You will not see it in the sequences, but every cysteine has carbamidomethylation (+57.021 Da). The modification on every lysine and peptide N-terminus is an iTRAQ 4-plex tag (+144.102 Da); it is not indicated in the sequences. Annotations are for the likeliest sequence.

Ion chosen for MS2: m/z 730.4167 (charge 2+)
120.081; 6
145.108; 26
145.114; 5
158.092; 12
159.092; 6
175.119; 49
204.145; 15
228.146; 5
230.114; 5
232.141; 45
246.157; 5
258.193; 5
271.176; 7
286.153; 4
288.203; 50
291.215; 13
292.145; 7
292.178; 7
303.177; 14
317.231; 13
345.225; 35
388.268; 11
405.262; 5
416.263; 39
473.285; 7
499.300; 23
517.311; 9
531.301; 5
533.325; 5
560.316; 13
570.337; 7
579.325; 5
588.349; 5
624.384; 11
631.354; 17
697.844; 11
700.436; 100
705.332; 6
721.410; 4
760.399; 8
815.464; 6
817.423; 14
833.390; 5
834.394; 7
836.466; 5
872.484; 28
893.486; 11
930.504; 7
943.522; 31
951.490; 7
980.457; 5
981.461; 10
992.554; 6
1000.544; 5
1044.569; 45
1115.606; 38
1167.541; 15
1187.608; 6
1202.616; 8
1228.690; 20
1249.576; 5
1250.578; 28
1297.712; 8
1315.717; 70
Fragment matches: 175.12 (y1 +R); 288.20 (y2 +L); 700.44 (y6); 815.46 (y7 +D); 872.48 (y8 +G); 943.52 (y9 +A); 1044.57 (y10 +T); 1115.61 (y11 +A); 1228.69 (y12 +L); 232.14 (b1 +S); 345.23 (b2 +L); 416.26 (b3 +A); 517.31 (b4 +T); 588.35 (b5 +A); 760.40 (b7 +GD); 817.42 (b8 +G); 930.50 (b9 +L); 158.09 (y1-NH3); 271.18 (y2-NH3); 499.30 (b4-H2O); 570.34 (b5-H2O); 204.15 (a1); 317.23 (a2); 388.27 (a3); 721.41 (parent-H2O 2+); 230.11 (TAG internal); 145.11 (tag ion)
Possible sequences:
  SLATAGDGLIELR, 99%
PTMs: only the fixed ones; Mass error: +1.7 ppm; Share of listed intensity explained: 64%; Bonds covered: 11 of 12; Neutral mass: 1458.819 Da; Residues whose order the peaks leave open: I10-E11

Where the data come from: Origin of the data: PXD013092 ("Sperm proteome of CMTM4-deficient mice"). The sample was prepared from Mus musculus. Recorded for this sample: material: sperm; itraq mix: Cmtm4 knockout and wild type. The digesting enzyme was trypsin. The instrument used was Q Exactive.